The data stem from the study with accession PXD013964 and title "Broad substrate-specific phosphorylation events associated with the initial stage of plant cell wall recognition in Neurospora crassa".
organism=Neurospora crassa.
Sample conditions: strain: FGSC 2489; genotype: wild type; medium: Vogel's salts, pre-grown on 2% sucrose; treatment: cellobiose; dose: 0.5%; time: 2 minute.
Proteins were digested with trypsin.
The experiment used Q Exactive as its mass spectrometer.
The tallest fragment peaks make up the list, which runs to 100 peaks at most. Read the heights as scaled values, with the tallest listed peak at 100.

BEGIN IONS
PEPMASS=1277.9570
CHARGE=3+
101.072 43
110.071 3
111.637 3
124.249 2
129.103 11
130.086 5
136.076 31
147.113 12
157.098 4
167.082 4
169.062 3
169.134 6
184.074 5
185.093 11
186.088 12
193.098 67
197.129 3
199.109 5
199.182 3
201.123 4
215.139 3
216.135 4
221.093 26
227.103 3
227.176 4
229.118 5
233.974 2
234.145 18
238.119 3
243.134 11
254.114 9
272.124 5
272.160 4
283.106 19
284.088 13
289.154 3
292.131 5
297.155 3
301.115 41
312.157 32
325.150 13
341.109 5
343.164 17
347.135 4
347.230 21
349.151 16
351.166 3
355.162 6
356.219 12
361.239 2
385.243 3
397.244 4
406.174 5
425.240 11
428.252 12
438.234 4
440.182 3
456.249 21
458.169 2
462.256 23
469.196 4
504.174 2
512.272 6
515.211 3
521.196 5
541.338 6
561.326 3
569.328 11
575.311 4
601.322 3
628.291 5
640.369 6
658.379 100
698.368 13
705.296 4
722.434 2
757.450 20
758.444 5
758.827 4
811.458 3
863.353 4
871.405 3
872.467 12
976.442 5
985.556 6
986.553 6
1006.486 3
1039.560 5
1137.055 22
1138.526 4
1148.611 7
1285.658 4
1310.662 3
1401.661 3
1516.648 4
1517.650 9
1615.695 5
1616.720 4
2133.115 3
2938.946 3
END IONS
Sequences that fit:
1) GYQGDPSSALLELLDPEQNGSFLDHYLDVPVDLSK [0.99]
Calculated mass: 3830.8527 Da
Share of listed intensity explained: 78%
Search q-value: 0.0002
Observed mass: 3830.849 Da
Order not shown by the fragments: G1-Y2, P6-S7, S8-A9, L11-D15, P16-D24
Explained peaks:
* 101.072 = immonium Q
* 110.071 = immonium H
* 129.103 = y1-H2O+
* 130.086 = y1-NH3+
* 136.076 = immonium Y
* 147.113 = y1+
* 157.098 = int PS-CO
* 167.082 = int PS-H2O
* 169.134 = int VP-CO
* 185.093 = int PS
* 186.088 = int QG
* 193.098 = a2+
* 197.129 = int VP
* 199.109 = int PE-CO
* 199.182 = int LL-CO
* 201.123 = int LS
* 215.139 = int LE-CO
* 216.135 = y2-H2O+
* 221.093 = b2+
* 227.103 = int PE
* 227.176 = int LL
* 229.118 = int LD
* 234.145 = y2+
* 243.134 = int LE
* 254.114 = int PSS-H2O
* 272.124 = int PSS
* 272.160 = y5-H2O++
* 292.131 = int YQ
* 301.115 = int QGD
* 312.157 = int DVP
* 343.164 = int PSSA
* 347.230 = y3+
* 349.151 = b3+
* 355.162 = int PEQ
* 356.219 = int LLE
* 385.243 = int SALL
* 406.174 = b4+
* 425.240 = int LDVP
* 456.249 = int PSSAL
* 462.256 = y4+
* 504.174 = b5-NH3+
* 512.272 = int PVDLS
* 521.196 = b5+
* 561.326 = y5+
* 569.328 = int PSSALL
* 640.369 = y6-H2O+
* 658.379 = y6+
* 705.296 = b7+
* 757.450 = y7+
* 863.353 = b9+
* 872.467 = y8+
* 976.442 = b10+
* 985.556 = y9+
* 986.553 = y9+ M+1
* 1137.055 = y20++
* 1148.611 = y10+
* 1285.658 = y11+